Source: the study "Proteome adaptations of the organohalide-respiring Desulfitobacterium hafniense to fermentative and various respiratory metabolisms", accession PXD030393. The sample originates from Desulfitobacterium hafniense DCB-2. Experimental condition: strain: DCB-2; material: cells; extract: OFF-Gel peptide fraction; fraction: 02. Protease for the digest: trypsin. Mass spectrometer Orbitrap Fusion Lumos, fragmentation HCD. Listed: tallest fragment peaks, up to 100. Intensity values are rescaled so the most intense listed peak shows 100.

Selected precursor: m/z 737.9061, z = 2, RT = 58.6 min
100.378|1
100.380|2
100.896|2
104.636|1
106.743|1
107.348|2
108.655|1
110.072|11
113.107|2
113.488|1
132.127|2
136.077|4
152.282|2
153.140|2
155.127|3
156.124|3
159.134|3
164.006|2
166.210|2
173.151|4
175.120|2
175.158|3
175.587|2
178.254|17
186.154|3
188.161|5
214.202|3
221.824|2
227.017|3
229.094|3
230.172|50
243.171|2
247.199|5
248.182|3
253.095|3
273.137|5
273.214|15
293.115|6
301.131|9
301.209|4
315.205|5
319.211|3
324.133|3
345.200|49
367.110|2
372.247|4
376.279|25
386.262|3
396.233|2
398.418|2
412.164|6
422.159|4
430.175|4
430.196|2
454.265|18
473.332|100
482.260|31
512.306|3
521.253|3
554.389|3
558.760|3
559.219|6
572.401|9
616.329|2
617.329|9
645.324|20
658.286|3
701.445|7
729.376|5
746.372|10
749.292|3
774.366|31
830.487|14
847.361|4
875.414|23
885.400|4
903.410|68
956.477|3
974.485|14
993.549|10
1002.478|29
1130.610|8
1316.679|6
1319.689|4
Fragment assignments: y1 (376.279); y2 (473.332); y3 (572.401); y4 (701.445); y5 (830.487); y6 (993.549); y7 (1130.610); b1 (345.200); b2 (482.260); b3 (645.324); b4 (774.366); b5 (903.410); b6 (1002.478); y3-H2O (554.389); b5-H2O (885.400); a2 (454.265); a3 (617.329); a4 (746.372); a5 (875.414); a6 (974.485); internal HY-CO (273.137); internal YE (293.115); internal HY (301.131); internal HYE-H2O (412.164); internal YEE (422.159); internal HYE (430.175); internal HYEE (559.219); imm(H) (110.072); imm(Y) (136.077); cleaved tag (230.172)
Candidate: (tmt)-DHYEEVPK(tmt) - high
Elemental formula: C61[13C]8H105N13[15N]2O20 | Precursor mass error: +7.3 ppm | Share of listed intensity explained: 77% | Bonds covered: 7 of 7 | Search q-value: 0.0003 | Species: Desulfitobacterium hafniense | Observed mass: 1473.798 Da | Residues whose order the peaks leave open: none